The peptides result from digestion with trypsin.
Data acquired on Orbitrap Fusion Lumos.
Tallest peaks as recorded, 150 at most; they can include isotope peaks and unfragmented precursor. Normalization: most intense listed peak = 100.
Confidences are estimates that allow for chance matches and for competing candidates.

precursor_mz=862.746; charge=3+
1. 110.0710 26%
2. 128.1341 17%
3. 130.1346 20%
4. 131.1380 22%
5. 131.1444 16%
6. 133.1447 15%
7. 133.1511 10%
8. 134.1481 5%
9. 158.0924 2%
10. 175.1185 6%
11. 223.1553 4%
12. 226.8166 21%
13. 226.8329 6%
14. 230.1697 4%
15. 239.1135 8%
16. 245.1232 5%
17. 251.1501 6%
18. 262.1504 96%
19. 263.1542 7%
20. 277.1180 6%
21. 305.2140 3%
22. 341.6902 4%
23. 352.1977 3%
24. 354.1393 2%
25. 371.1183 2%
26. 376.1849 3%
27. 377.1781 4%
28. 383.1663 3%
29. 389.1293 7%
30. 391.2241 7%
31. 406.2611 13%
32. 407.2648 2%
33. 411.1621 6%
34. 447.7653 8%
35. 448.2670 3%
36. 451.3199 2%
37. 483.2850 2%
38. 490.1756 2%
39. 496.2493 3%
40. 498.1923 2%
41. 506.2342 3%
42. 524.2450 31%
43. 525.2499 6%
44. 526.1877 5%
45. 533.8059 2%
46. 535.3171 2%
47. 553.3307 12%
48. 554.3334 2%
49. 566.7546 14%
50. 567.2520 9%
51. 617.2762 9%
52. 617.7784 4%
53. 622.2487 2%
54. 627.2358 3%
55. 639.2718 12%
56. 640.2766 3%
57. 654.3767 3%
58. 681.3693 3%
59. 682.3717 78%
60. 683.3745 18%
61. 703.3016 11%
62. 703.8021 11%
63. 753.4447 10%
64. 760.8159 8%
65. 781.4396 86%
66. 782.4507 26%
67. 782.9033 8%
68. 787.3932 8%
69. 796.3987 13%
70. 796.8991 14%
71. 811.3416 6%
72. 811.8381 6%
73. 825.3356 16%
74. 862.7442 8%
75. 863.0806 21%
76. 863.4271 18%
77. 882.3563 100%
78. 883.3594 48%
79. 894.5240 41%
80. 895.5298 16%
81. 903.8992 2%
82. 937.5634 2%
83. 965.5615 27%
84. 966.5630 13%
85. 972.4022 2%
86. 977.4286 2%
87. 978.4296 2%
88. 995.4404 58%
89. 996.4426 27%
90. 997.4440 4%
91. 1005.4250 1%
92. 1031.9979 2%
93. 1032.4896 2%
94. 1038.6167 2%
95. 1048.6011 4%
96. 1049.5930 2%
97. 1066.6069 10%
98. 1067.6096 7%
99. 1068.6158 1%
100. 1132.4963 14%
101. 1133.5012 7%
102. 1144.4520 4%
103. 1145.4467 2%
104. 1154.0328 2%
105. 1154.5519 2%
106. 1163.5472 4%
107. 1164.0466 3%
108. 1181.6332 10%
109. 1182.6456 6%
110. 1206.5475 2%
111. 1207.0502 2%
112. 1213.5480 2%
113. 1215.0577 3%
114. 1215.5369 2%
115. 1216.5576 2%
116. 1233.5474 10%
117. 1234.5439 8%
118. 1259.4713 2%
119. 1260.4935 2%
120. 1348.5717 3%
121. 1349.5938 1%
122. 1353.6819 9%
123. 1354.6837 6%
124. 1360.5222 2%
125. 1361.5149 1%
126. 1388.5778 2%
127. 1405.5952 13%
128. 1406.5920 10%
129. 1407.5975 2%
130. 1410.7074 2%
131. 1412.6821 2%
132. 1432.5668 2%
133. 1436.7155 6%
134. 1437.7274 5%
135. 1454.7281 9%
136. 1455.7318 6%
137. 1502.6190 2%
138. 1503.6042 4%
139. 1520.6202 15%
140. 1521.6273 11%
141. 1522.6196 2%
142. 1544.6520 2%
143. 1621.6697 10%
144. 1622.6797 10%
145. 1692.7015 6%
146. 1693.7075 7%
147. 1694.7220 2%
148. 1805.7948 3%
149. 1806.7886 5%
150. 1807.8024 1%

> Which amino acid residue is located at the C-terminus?
It is arginine (R).

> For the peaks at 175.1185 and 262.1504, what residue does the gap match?
The gap comes to 87.0319. The residue that fits is serine (S), residue mass 87.0320.

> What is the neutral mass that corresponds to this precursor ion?
2585.216 Da, obtained as 3 × (m/z − 1.00728).

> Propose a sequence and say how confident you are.
[+304.2071]-TFEVLATN[+0.9840]GDTHLGGEDFDSR
Conf.: firm, 99%

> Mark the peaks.
| m/z | ion |
|---|---|
| 175.1185 | y1 |
| 262.1504 | y2 |
| 377.1781 | y3 |
| 524.2450 | y4 |
| 639.2718 | y5 |
| 825.3356 | y7 |
| 882.3563 | y8 |
| 995.4404 | y9 |
| 1132.4963 | y10 |
| 566.7546 | y10++ |
| 1233.5474 | y11 |
| 617.2762 | y11++ |
| 1348.5717 | y12 |
| 1405.5952 | y13 |
| 703.3016 | y13++ |
| 1520.6202 | y14 |
| 760.8159 | y14++ |
| 1621.6697 | y15 |
| 811.3416 | y15++ |
| 1692.7015 | y16 |
| 1805.7948 | y17 |
| 406.2611 | b1 |
| 553.3307 | b2 |
| 682.3717 | b3 |
| 781.4396 | b4 |
| 894.5240 | b5 |
| 965.5615 | b6 |
| 1066.6069 | b7 |
| 1181.6332 | b8 |
| 1353.6819 | b10 |
| 1454.7281 | b11 |
| 796.3987 | b12++ |
| 1031.9979 | b17++ |
| 158.0924 | y1-NH3 |
| 245.1232 | y2-NH3 |
| 506.2342 | y4-H2O |
| 622.2487 | y5-NH3 |
| 977.4286 | y9-H2O |
| 1215.5369 | y11-H2O |
| 1388.5778 | y13-NH3 |
| 1502.6190 | y14-H2O |
| 1503.6042 | y14-NH3 |
| 535.3171 | b2-H2O |
| 1048.6011 | b7-H2O |
| 1436.7155 | b11-H2O |
| 787.3932 | b12-H2O++ |
| 1154.0328 | b19-H2O++ |
| 654.3767 | a3 |
| 753.4447 | a4 |
| 937.5634 | a6 |
| 1038.6167 | a7 |
| 862.7442 | precursor+++ |
| 223.1553 | internal HL-CO |
| 239.1135 | internal TH |
| 251.1501 | internal HL |
| 277.1180 | internal FE |
| 352.1977 | internal THL |
| 354.1393 | internal DTH |
| 376.1849 | internal FEV |
| 389.1293 | internal TN[+0.9840]GD |
| 411.1621 | internal GDTH |
| 110.0710 | H immonium |
| 305.2140 | tag ion |
| 128.1341 | tag reporter |
| 130.1346 | tag reporter |
| 131.1380 | tag reporter |
| 131.1444 | tag reporter |
| 133.1447 | tag reporter |
| 133.1511 | tag reporter |
| 134.1481 | tag reporter |
| 263.1542 | y2 M+1 |
| 407.2648 | b1 M+1 |
| 525.2499 | y4 M+1 |
| 554.3334 | b2 M+1 |
| 567.2520 | y10++ M+1 |
| 617.7784 | y11++ M+1 |
| 640.2766 | y5 M+1 |
| 683.3745 | b3 M+1 |
| 703.8021 | y13++ M+1 |
| 796.8991 | b12++ M+1 |
| 811.8381 | y15++ M+1 |
| 863.0806 | precursor+++ M+1 |
| 883.3594 | y8 M+1 |
| 895.5298 | b5 M+1 |
| 966.5630 | b6 M+1 |
| 978.4296 | y9-H2O M+1 |
| 996.4426 | y9 M+1 |
| 997.4440 | y9 M+2 |
| 1067.6096 | b7 M+1 |
| 1068.6158 | b7 M+2 |
| 1133.5012 | y10 M+1 |
| 1182.6456 | b8 M+1 |
| 1234.5439 | y11 M+1 |
| 1354.6837 | b10 M+1 |
| 1406.5920 | y13 M+1 |
| 1407.5975 | y13 M+2 |
| 1437.7274 | b11-H2O M+1 |
| 1455.7318 | b11 M+1 |
| 1521.6273 | y14 M+1 |
| 1522.6196 | y14 M+2 |
| 1622.6797 | y15 M+1 |
| 1693.7075 | y16 M+1 |
| 1694.7220 | y16 M+2 |
| 1806.7886 | y17 M+1 |
| 1807.8024 | y17 M+2 |

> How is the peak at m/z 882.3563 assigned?
That's y8 at m/z 882.3563, in other words the last 8 residues (GGEDFDSR), charge 1+.

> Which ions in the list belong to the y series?
y1, y2, y3, y4, y5, y7, y8, y9, y10, y11, y12, y13, y14, y15, y16 and y17.

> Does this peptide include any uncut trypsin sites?
None were missed.

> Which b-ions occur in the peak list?
b1, b2, b3, b4, b5, b6, b7, b8, b10, b11, b12 and b17.